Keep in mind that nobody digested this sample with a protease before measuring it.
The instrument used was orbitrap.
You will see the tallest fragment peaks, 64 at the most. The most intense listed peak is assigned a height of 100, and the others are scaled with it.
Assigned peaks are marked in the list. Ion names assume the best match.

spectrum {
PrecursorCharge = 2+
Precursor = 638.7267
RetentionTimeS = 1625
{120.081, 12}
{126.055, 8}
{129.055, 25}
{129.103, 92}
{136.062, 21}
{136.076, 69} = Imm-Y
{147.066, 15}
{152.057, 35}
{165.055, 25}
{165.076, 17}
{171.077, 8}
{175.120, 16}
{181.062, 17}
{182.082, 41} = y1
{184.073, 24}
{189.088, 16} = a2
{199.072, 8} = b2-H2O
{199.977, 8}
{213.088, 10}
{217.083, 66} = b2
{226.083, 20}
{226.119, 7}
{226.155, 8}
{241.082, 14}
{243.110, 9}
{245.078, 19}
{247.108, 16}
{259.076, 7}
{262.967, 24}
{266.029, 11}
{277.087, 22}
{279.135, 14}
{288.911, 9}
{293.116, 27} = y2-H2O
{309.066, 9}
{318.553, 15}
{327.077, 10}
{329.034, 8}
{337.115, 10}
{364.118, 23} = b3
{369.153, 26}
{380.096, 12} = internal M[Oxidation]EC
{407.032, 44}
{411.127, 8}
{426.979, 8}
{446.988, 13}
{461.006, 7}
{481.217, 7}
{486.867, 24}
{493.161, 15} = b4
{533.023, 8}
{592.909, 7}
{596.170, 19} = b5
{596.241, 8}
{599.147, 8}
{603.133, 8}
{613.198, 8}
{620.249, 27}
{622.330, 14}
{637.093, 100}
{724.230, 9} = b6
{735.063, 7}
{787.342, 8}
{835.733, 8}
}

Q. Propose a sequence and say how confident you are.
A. SEM[Oxidation]ECQNQEY (0.99)

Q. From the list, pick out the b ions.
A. b2, b3, b4, b5 and b6.

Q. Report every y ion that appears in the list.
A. y1.